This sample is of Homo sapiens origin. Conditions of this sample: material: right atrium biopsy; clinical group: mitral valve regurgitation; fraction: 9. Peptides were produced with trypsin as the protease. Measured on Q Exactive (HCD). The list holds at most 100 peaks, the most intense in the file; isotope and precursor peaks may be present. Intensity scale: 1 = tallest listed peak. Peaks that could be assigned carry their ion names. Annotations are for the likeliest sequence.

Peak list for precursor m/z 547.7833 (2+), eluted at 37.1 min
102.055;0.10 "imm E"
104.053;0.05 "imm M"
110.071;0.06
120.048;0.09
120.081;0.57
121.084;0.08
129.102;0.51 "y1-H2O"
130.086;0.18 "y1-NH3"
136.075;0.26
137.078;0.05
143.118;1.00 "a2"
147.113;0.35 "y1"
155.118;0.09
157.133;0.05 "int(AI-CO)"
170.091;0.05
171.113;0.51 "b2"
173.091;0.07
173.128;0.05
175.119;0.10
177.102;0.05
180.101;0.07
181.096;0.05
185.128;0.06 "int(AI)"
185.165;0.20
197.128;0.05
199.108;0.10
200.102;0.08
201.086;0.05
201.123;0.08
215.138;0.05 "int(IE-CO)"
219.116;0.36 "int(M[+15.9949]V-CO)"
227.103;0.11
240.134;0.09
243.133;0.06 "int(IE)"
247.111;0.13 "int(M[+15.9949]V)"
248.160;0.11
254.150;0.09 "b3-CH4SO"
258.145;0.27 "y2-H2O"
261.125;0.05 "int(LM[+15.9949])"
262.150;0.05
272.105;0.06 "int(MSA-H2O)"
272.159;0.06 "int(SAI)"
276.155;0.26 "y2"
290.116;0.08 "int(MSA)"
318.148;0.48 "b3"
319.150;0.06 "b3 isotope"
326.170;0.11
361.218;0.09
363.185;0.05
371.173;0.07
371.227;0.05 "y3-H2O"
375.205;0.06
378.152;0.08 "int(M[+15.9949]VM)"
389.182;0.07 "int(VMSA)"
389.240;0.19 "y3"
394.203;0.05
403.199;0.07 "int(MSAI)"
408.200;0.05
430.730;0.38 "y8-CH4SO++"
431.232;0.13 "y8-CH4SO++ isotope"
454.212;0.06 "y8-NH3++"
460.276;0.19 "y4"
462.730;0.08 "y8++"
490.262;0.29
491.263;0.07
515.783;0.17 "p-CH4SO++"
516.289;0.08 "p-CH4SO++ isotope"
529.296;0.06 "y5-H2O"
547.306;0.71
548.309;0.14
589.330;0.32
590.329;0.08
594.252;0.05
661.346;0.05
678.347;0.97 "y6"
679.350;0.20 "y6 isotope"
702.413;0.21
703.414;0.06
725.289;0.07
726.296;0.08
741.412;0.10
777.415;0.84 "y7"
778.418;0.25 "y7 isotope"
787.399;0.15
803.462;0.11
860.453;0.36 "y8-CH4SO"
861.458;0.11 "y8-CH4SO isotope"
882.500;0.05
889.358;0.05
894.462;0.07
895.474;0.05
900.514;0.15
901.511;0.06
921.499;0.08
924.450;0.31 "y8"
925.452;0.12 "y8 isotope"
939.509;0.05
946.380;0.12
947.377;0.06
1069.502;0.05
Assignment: GLM[+15.9949]VMSAIEK (confident, 99%)
Mass error: +0.8 ppm; Protein: Iron-sulfur cluster transfer protein NUBPL (NUBPL, Q8TB37); Organism: Homo sapiens; Precursor neutral mass: 1093.552 Da; Stretches of unproven order: G1-L2, M5-S6